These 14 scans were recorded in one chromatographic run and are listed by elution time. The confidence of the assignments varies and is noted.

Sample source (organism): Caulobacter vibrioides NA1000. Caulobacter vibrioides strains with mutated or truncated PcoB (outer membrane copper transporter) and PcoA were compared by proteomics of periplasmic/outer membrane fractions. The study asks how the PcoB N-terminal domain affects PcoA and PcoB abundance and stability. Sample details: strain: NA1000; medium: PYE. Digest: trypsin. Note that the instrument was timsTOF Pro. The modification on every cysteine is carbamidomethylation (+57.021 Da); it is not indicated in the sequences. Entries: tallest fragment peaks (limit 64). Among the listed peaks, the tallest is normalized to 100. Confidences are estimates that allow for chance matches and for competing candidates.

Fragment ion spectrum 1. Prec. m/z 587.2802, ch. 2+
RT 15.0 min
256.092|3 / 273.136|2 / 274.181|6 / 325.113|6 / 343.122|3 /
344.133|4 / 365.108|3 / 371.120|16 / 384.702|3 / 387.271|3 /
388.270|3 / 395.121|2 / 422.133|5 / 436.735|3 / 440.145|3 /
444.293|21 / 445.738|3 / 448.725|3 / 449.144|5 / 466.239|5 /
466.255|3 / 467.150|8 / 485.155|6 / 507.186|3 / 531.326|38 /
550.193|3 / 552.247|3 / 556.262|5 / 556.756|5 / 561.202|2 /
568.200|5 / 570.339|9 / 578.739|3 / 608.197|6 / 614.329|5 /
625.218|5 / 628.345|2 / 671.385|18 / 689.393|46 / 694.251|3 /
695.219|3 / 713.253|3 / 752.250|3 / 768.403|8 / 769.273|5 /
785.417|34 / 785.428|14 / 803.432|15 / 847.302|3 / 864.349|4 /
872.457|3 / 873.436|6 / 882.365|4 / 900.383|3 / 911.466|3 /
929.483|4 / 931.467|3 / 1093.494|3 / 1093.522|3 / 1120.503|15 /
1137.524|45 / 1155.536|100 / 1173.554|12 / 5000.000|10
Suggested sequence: EDGS(-h2o)NTGSGLVR (low, 45%) / ED(-h2o)GSNTGSGLVR (very low, 10%) / E(-h2o)DGSNTGSGLVR (very low, 10%)
Neutral mass: 1172.546 Da
Annotated peaks, assuming the first:
m/z 343.122: a4
m/z 371.120: b4
m/z 387.271: y3
m/z 436.735: y9 2+
m/z 444.293: y4
m/z 467.150: b5-H2O
m/z 485.155: b5
m/z 531.326: y5
m/z 568.200: b6-H2O
m/z 570.339: y6-H2O
m/z 625.218: b7-H2O
m/z 671.385: y7-H2O
m/z 689.393: y7
m/z 769.273: b9-H2O
m/z 785.428: y8-H2O
m/z 803.432: y8
m/z 872.457: y9
m/z 882.365: b10-H2O
m/z 911.466: y10-H2O
m/z 929.483: y10
m/z 1173.554: p

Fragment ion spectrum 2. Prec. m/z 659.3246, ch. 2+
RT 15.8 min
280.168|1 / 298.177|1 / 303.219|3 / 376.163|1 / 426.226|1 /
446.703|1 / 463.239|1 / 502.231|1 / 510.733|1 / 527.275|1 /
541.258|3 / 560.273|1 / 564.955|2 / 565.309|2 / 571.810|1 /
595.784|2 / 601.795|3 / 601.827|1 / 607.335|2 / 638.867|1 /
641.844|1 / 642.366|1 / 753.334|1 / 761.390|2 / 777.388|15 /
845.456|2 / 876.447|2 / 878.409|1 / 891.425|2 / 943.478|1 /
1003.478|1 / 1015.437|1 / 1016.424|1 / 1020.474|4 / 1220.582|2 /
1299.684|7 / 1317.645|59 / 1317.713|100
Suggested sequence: PTVQDPDFDKR (very high, 99%)
Mods: none
Neutral mass: 1316.635 Da
Annotated peaks:
m/z 280.168: b3-H2O
m/z 298.177: b3
m/z 303.219: y2
m/z 446.703: y7 2+
m/z 502.231: y8-NH3 2+
m/z 510.733: y8 2+
m/z 541.258: b5
m/z 560.273: y9 2+
m/z 565.309: y4
m/z 601.795: y10-H2O 2+
m/z 753.334: b7
m/z 777.388: y6
m/z 1015.437: b9
m/z 1020.474: y8
m/z 1220.582: y10
m/z 1317.645: p

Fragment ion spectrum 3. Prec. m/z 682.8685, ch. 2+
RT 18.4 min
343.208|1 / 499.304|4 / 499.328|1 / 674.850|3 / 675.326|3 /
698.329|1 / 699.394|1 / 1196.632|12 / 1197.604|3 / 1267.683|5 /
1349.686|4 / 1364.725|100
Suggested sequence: PAPTAVEAERPAR (high, 90%)
Mods: none
Neutral mass: 1363.722 Da
Peptide ends: one end was not made by the enzyme
Annotated peaks:
m/z 343.208: y3
m/z 499.304: y4
m/z 699.394: y6
m/z 1196.632: y11
m/z 1267.683: y12
m/z 1364.725: p

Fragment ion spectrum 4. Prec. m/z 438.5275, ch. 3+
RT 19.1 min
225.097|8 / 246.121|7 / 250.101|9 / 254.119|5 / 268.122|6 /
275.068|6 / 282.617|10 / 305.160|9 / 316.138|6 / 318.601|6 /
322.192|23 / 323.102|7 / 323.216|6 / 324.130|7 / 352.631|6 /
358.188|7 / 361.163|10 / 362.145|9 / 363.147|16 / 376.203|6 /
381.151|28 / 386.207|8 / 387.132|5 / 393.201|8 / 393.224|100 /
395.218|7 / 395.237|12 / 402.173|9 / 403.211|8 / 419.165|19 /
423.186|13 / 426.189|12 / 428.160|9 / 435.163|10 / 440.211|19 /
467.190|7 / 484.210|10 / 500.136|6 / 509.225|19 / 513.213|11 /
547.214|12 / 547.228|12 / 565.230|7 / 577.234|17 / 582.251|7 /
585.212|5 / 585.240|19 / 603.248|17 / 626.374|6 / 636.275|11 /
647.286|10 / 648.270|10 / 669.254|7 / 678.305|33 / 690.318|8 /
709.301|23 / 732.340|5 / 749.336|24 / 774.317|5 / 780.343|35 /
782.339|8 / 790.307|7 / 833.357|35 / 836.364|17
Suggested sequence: ADHGPSAN(-nh3)GMAFR (moderate, 70%)
Neutral mass: 1312.561 Da
Annotated peaks:
m/z 254.119: y4-NH3 2+
m/z 305.160: y2-NH3
m/z 322.192: y2
m/z 324.130: b3
m/z 363.147: b4-H2O
m/z 376.203: y3-NH3
m/z 381.151: b4
m/z 393.224: y3
m/z 547.228: b6-H2O
m/z 565.230: b6
m/z 636.275: b7
m/z 678.305: y6
m/z 749.336: y7
m/z 790.307: b9
m/z 836.364: y8

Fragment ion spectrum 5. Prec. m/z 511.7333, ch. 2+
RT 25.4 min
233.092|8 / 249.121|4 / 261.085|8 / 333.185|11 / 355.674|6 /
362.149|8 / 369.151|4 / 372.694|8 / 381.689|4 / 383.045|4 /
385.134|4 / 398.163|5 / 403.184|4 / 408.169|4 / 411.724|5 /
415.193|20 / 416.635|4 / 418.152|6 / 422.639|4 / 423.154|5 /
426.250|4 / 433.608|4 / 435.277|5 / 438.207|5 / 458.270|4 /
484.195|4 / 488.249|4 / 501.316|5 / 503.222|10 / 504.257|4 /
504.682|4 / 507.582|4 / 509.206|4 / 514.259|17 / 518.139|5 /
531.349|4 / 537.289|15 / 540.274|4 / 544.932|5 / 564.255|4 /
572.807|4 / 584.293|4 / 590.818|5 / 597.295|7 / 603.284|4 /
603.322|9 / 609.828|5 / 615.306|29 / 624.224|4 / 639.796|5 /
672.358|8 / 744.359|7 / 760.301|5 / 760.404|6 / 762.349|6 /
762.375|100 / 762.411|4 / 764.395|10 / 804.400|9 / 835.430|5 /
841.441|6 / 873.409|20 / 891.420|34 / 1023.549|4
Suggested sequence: MEFTVN(-nh3)NGK (very low, 35%) / MEFTVNN(-nh3)GK (very low, 35%)
Neutral mass: 1021.452 Da
Annotated peaks, assuming the first:
m/z 233.092: a2
m/z 249.121: y5-NH3 2+
m/z 261.085: b2
m/z 372.694: y7-H2O 2+
m/z 381.689: y7 2+
m/z 398.163: y4-NH3
m/z 415.193: y4
m/z 503.222: p-NH3 2+
m/z 509.206: b4
m/z 514.259: y5
m/z 597.295: y6-H2O
m/z 615.306: y6
m/z 744.359: y7-H2O
m/z 762.375: y7
m/z 873.409: y8-H2O
m/z 891.420: y8

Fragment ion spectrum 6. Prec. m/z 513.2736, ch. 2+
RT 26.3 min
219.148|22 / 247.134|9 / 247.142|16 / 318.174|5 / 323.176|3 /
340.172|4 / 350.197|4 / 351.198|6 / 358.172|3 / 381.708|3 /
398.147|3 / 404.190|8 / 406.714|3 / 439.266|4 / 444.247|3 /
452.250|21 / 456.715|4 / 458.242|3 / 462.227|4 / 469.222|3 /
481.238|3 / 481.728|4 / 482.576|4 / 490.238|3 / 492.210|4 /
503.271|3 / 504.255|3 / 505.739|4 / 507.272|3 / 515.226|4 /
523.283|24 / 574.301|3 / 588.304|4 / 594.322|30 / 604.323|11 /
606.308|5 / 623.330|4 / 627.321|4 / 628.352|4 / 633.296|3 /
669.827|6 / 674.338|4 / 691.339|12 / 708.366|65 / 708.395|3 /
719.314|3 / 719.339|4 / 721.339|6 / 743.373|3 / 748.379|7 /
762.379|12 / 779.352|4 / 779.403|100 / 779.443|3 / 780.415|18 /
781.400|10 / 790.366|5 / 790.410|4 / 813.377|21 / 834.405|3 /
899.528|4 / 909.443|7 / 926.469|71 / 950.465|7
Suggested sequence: VFANAATGFK (very high, 99%)
Mods: none
Neutral mass: 1024.533 Da
Peptide ends: one end was not made by the enzyme
Annotated peaks:
m/z 219.148: a2
m/z 247.142: b2
m/z 351.198: y3
m/z 358.172: internal NAAT
m/z 404.190: internal FANA
m/z 452.250: y4
m/z 523.283: y5
m/z 574.301: b6
m/z 594.322: y6
m/z 691.339: y7-NH3
m/z 708.366: y7
m/z 762.379: y8-NH3
m/z 779.403: y8
m/z 909.443: y9-NH3
m/z 926.469: y9

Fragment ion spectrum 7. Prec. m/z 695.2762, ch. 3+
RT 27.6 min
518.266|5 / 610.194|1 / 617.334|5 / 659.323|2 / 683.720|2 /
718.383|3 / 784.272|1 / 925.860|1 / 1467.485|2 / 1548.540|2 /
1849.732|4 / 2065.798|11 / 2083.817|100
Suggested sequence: YADNGSEDAEEFTVTANGR with a calcium ion in place of two protons (+37.947 Da); the site is not settled (low, 40%)
Neutral mass: 2082.807 Da
Annotated peaks:
m/z 518.266: y5
m/z 617.334: y6
m/z 718.383: y7
m/z 1467.485: b13
m/z 1548.540: b14-H2O
m/z 1849.732: y17
m/z 2083.817: p

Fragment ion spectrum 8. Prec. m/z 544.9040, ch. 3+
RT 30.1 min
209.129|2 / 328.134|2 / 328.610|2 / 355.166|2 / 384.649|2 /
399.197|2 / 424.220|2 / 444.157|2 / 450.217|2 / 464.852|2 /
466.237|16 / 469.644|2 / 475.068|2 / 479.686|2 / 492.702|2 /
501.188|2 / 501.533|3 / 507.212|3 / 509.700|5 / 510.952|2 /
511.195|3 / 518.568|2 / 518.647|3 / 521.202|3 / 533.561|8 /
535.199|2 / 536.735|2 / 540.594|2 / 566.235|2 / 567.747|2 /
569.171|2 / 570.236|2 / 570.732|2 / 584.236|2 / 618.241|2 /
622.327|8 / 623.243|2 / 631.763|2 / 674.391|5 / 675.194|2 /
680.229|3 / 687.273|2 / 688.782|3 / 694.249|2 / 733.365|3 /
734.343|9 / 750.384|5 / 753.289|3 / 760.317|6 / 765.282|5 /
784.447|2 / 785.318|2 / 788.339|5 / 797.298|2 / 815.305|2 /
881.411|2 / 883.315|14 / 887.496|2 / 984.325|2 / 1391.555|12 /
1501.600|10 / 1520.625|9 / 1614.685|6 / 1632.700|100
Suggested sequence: IQEMLDDQGVYAGR with a calcium ion in place of two protons (+37.947 Da) (unlocalised) (high, 90%)
Neutral mass: 1631.690 Da
Annotated peaks:
m/z 466.237: y4
m/z 501.188: y9-NH3 2+
m/z 507.212: y13 3+
m/z 509.700: y9 2+
m/z 566.235: y10 2+
m/z 622.327: y6
m/z 623.243: y11-NH3 2+
m/z 631.763: y11 2+
m/z 687.273: y12-H2O 2+
m/z 733.365: y7-NH3
m/z 750.384: y7
m/z 760.317: y13 2+
m/z 883.315: b7
m/z 1391.555: y12
m/z 1501.600: y13-H2O
m/z 1632.700: p

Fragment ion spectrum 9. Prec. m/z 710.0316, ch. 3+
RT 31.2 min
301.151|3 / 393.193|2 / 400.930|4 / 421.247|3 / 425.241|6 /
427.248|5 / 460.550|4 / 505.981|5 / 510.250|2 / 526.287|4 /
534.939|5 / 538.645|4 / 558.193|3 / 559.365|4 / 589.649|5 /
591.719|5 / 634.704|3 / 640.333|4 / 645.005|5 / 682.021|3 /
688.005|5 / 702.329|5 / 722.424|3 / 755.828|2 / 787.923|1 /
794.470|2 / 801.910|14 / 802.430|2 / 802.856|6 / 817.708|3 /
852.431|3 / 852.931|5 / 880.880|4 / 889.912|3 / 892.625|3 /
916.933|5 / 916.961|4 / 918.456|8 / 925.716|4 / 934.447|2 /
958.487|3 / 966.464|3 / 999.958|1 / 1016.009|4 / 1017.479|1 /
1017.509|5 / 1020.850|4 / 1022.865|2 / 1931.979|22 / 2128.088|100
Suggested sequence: PVVETPPEGEKGDAYTVLAR (high, 90%)
Mods: none
Neutral mass: 2127.073 Da
Annotated peaks:
m/z 301.151: internal KGD
m/z 425.241: b4
m/z 526.287: b5
m/z 559.365: y5
m/z 640.333: y12 2+
m/z 722.424: y6
m/z 801.910: y15 2+
m/z 852.431: y16 2+
m/z 852.931: y16 2+ isotope
m/z 916.961: y17 2+
m/z 1016.009: y19 2+
m/z 1017.479: b10-H2O
m/z 1931.979: y18
m/z 2128.088: p

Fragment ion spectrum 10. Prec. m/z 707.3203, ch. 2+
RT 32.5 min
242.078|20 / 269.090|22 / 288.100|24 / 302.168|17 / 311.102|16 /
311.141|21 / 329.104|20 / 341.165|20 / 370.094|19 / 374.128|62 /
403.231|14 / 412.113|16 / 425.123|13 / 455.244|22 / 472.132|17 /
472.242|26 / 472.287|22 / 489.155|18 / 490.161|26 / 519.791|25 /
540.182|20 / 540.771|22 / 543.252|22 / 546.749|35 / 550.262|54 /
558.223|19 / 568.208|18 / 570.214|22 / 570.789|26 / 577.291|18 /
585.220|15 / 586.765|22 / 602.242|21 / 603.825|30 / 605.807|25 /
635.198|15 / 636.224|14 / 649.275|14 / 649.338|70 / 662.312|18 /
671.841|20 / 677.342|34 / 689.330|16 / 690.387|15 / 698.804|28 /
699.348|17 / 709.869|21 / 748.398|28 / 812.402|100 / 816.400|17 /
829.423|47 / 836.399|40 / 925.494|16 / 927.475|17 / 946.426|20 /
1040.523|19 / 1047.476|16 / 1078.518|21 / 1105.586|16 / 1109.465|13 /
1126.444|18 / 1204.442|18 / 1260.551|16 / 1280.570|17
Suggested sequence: N(deam)GNSDIYVM(ox)DLR (moderate, 65%) / NGN(deam)SDIYVM(ox)DLR (very low, 25%)
Neutral mass: 1412.626 Da
Annotated peaks, assuming the first:
m/z 269.090: b3-H2O
m/z 374.128: b4
m/z 403.231: y3
m/z 472.132: b5-NH3
m/z 489.155: b5
m/z 550.262: y4
m/z 585.220: b6-NH3
m/z 602.242: b6
m/z 649.338: y5
m/z 698.804: p-NH3 2+
m/z 748.398: y6-CH4SO
m/z 812.402: y6
m/z 925.494: y7
m/z 1040.523: y8
m/z 1126.444: b10
m/z 1280.570: y11-H2O

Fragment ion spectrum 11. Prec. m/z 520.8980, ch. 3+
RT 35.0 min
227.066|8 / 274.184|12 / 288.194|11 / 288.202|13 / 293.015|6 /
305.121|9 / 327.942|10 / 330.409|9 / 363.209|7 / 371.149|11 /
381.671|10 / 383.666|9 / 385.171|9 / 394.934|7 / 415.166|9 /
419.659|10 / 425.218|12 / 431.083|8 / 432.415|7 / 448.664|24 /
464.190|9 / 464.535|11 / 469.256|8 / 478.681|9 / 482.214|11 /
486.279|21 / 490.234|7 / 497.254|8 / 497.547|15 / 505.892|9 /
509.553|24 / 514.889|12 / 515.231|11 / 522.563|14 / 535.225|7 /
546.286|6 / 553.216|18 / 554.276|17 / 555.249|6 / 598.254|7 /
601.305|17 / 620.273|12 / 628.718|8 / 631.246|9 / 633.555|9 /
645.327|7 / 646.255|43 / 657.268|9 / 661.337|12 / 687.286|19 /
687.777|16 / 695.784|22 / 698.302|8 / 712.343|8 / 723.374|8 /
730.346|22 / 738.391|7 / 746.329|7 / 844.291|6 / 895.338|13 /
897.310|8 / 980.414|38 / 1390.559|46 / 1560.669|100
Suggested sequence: AVVWDNDGLGASYR with a potassium ion in place of a proton (+37.956 Da); the site is not settled (low, 40%)
Neutral mass: 1559.672 Da
Annotated peaks:
m/z 425.218: y3
m/z 514.889: p-H2O 3+
m/z 515.231: p-NH3 3+
m/z 553.216: y10 2+
m/z 646.255: y11 2+
m/z 687.286: y12-NH3 2+
m/z 695.784: y12 2+
m/z 723.374: y7
m/z 895.338: b8
m/z 1390.559: y12
m/z 1560.669: p

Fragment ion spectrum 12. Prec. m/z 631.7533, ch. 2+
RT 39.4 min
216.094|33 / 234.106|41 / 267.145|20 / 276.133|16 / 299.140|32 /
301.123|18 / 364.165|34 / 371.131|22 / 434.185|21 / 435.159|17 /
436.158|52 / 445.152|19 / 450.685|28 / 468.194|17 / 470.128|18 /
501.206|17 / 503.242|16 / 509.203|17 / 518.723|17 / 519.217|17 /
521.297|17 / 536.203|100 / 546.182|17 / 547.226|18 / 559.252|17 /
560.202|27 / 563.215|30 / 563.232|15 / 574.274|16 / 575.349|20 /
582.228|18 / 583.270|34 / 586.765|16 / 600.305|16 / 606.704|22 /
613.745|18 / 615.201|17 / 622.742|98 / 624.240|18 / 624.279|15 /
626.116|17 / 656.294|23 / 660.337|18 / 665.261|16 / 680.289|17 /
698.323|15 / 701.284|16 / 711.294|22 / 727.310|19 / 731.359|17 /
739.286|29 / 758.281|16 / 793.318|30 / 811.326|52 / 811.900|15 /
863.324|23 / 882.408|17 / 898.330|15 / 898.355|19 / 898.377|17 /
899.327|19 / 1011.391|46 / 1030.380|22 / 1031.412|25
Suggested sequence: TN(deam)GDFFQSMNT (low, 50%)
Neutral mass: 1261.492 Da
Annotated peaks:
m/z 216.094: y2-H2O
m/z 234.106: y2
m/z 435.159: y4-NH3
m/z 536.203: b5
m/z 563.215: y5-NH3
m/z 622.742: p-H2O 2+
m/z 665.261: b6-H2O
m/z 727.310: y6
m/z 793.318: b7-H2O
m/z 811.326: b7
m/z 898.355: b8
m/z 1011.391: b9-H2O

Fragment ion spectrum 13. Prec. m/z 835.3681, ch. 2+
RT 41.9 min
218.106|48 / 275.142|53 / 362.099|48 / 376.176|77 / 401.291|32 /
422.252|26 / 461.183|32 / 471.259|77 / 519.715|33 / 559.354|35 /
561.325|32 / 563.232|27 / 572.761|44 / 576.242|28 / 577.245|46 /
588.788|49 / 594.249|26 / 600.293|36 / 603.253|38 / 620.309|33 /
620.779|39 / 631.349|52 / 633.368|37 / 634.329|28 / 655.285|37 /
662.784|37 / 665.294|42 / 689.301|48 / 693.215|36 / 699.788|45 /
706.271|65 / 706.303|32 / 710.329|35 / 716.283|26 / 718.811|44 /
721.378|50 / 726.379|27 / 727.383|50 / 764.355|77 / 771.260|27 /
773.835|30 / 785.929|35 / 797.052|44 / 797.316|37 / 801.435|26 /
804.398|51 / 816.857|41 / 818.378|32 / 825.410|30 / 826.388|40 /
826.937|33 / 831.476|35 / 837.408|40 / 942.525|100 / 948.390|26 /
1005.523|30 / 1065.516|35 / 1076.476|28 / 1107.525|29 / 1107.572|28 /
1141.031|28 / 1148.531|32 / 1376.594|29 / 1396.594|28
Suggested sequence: unknown
Neutral mass: 1668.722 Da

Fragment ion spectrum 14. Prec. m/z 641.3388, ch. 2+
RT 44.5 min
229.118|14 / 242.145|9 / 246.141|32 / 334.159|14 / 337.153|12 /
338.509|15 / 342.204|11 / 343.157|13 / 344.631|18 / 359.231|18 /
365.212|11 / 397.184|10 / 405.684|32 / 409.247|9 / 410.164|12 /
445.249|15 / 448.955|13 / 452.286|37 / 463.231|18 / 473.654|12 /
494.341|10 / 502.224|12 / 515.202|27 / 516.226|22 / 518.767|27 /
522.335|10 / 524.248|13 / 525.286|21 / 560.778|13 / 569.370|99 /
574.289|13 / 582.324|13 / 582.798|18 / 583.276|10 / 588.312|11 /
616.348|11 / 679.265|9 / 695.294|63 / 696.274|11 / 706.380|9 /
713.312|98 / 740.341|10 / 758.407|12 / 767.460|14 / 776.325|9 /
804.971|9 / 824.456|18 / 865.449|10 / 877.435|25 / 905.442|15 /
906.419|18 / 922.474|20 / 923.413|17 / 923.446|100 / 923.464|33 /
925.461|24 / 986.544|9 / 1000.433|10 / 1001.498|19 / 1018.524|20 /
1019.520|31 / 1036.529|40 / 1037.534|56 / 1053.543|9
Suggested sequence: DPTNSPTPLIQV (moderate, 70%)
Neutral mass: 1280.663 Da
Annotated peaks:
m/z 229.118: y2-NH3
m/z 246.141: y2
m/z 342.204: y3-NH3
m/z 359.231: y3
m/z 410.164: b4-H2O
m/z 452.286: internal PLIQ
m/z 515.202: b5
m/z 569.370: y5
m/z 695.294: b7-H2O
m/z 696.274: b7-NH3
m/z 713.312: b7
m/z 767.460: y7
m/z 905.442: b9-H2O
m/z 906.419: b9-NH3
m/z 923.446: b9
m/z 1018.524: b10-H2O
m/z 1019.520: b10-NH3
m/z 1036.529: b10